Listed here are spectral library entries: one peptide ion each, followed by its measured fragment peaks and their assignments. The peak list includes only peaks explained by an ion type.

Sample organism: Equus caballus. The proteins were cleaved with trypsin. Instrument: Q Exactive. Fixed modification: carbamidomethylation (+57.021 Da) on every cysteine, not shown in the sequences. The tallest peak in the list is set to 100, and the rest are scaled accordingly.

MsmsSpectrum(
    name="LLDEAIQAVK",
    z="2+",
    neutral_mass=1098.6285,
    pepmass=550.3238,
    msms={986.552: (9, "y9"), 873.469: (42, "y8"), 758.443: (10, "y7"), 629.397: (10, "y6"), 558.362: (9, "y5"), 445.278: (19, "y4"), 429.198: (15, "int LDEA"), 428.250: (9, "y4-NH3"), 427.267: (5, "y4-H2O"), 384.225: (6, "int AIQA"), 342.202: (6, "b3"), 317.219: (18, "y3"), 316.115: (35, "int DEA"), 314.171: (3, "int EAI"), 313.187: (14, "int AIQ"), 299.172: (6, "int QAV"), 246.182: (11, "y2"), 245.077: (22, "int DE"), 242.150: (8, "int IQ"), 229.119: (8, "int LD"), 227.176: (18, "b2"), 217.082: (6, "int DE-CO"), 201.088: (4, "int EA"), 200.103: (7, "int QA"), 199.181: (100, "a2"), 185.129: (7, "int AI"), 171.113: (5, "int AV"), 157.134: (6, "int AI-CO"), 147.113: (28, "y1"), 143.118: (4, "int AV-CO"), 130.087: (13, "y1-NH3"), 129.103: (22, "y1-H2O"), 102.056: (4, "Imm-E"), 101.072: (4, "Imm-Q")}
)
Assignment confidence: very high, 99%

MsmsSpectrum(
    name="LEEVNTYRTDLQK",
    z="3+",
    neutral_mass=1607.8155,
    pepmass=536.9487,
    msms={1138.587: (20, "y9"), 1121.556: (8, "y9-NH3"), 1024.543: (9, "y8"), 923.492: (7, "y7"), 760.425: (10, "y6"), 748.373: (16, "y12++"), 739.366: (7, "y12-H2O++"), 683.854: (22, "y11++"), 619.331: (17, "y10++"), 569.796: (8, "y9++"), 561.282: (8, "y9-NH3++"), 388.256: (11, "y3"), 275.172: (11, "y2"), 258.145: (32, "y2-NH3"), 257.161: (18, "y2-H2O"), 243.135: (43, "b2"), 225.123: (7, "b2-H2O"), 215.140: (100, "a2"), 147.113: (58, "y1"), 136.076: (62, "Imm-Y"), 130.087: (41, "y1-NH3"), 129.103: (82, "y1-H2O"), 102.056: (38, "Imm-E"), 101.072: (26, "Imm-Q")}
)
Assignment confidence: very high, 99%

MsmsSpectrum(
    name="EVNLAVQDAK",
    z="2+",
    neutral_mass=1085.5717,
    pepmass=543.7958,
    msms={858.469: (16, "y8"), 744.425: (12, "y7"), 631.342: (49, "y6"), 560.305: (36, "y5"), 461.235: (22, "y4"), 444.210: (16, "y4-NH3"), 443.226: (14, "y4-H2O"), 343.163: (19, "b3"), 333.177: (22, "y3"), 325.151: (51, "b3-H2O"), 315.167: (17, "a3"), 299.172: (22, "int NLA"), 244.093: (6, "int QD"), 229.118: (12, "b2"), 228.135: (23, "int NL"), 218.151: (26, "y2"), 211.108: (39, "b2-H2O"), 201.124: (90, "a2"), 200.140: (21, "y2-H2O"), 147.113: (23, "y1"), 130.087: (10, "y1-NH3"), 129.103: (100, "y1-H2O"), 102.056: (26, "a1"), 101.071: (6, "Imm-Q")}
)
Assignment confidence: very high, 99%